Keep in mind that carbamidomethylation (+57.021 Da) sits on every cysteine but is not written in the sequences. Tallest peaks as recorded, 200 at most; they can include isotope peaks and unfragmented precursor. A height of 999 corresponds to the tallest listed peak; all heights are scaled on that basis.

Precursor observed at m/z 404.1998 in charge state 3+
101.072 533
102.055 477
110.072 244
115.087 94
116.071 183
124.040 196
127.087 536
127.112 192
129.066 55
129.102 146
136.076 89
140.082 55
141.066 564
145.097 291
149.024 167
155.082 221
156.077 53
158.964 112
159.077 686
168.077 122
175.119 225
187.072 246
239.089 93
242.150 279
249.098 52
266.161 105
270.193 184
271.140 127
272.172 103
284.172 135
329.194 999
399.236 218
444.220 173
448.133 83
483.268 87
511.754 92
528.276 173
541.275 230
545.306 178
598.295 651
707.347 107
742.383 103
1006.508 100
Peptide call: GEQGP[Oxidation]KGPDGPR (45%)
Ion assignments:
175.119 → y1
272.172 → y2
329.194 → y3
444.220 → y4
541.275 → y5
271.140 → y5++
598.295 → y6
187.072 → b2
1006.508 → y10-H2O
159.077 → a2
101.072 → imm Q
102.055 → imm E

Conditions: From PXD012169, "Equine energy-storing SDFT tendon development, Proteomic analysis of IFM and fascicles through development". organism=Equus caballus. Sample details: material: superficial digital flexor tendon interfascicular matrix; time: 1-2 years. The digesting enzyme was trypsin. The experiment used Q Exactive as its mass spectrometer.